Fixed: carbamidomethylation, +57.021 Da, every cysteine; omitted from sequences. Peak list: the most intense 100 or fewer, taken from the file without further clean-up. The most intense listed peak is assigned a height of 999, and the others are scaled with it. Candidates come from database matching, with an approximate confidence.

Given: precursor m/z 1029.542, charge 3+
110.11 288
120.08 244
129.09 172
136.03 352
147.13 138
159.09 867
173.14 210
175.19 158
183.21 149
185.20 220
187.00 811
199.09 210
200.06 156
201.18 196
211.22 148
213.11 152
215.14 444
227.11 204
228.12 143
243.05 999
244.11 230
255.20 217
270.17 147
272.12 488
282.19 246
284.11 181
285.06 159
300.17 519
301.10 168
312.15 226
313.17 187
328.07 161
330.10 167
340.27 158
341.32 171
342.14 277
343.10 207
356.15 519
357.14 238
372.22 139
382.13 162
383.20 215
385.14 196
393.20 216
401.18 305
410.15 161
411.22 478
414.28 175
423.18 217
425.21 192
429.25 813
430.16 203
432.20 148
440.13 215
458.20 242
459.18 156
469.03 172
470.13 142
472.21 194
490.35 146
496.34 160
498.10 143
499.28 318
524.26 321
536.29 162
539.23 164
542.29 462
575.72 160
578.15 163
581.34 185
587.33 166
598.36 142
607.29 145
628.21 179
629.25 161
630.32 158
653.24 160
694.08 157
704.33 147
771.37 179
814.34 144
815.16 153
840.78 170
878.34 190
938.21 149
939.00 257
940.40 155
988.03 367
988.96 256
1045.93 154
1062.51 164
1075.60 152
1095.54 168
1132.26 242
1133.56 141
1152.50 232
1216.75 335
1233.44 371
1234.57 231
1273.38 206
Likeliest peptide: SVLELIENVDVHAIAHLTGGGFWENIPR
Confidence: high, 99%
Intensity explained: 39%
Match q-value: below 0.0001
Measured neutral mass: 3085.604 Da
Residues the ladder does not order: S1-V2, E7-D10, V11-L17, T18-G19, G20-F22
Matched peaks:
ion	m/z
imm H	110.11
imm F	120.08
imm W	159.09
y1	175.19
b2	187.00
b4^2	215.14
y2	272.12
b3-H2O	282.19
b3	300.17
y3	385.14
a4	401.18
b4-H2O	411.22
b4	429.25
b4 isotope	430.16
y4	499.28
b5-H2O	524.26
b5	542.29
y5	628.21
y6	814.34
y18^2	988.03
y9	1075.60
b10-NH3 or y20^2	1095.54
y22^2	1216.75
y11	1233.44
y11 isotope	1234.57
y23^2	1273.38

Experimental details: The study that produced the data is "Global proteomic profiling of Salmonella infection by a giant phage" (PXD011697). organism=Salmonella phage SPN3US. The sample: material: cells; medium: M9CA medium with glucose. Digestion of the proteins employed trypsin. Analysis was carried out on Orbitrap Fusion Lumos. Fragment tolerance: 0.5 m/z.